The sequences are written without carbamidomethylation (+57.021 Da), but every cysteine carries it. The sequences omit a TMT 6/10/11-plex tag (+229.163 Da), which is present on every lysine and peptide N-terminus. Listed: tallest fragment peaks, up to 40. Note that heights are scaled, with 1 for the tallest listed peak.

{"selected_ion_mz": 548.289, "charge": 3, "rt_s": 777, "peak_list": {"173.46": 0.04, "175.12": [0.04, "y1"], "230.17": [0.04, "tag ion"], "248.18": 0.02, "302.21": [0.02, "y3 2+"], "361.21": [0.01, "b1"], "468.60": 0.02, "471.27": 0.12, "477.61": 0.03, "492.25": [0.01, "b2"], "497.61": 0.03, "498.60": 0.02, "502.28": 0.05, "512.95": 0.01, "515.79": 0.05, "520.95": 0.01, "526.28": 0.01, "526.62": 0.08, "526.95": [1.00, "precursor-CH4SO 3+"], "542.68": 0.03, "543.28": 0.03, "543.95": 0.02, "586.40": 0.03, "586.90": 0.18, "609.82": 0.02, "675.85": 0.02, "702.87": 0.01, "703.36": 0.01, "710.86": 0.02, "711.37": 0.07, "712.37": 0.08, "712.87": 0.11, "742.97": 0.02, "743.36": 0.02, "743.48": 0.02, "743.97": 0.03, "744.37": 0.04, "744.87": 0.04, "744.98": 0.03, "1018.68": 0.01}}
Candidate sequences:
  MMM(ox)QSGEAKR - fairly high
PTMs: oxidation on M3; Theoretical neutral mass: 1641.8406 Da; Explained intensity: 46%; Cleavages seen: 4 of 9; Neutral mass: 1641.845 Da

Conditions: The analysed material came from Homo sapiens. The sample: material: sperm from semen; clinical group: normal. The digestion used trypsin. For these measurements the instrument was Orbitrap Fusion and fragmentation was done by HCD.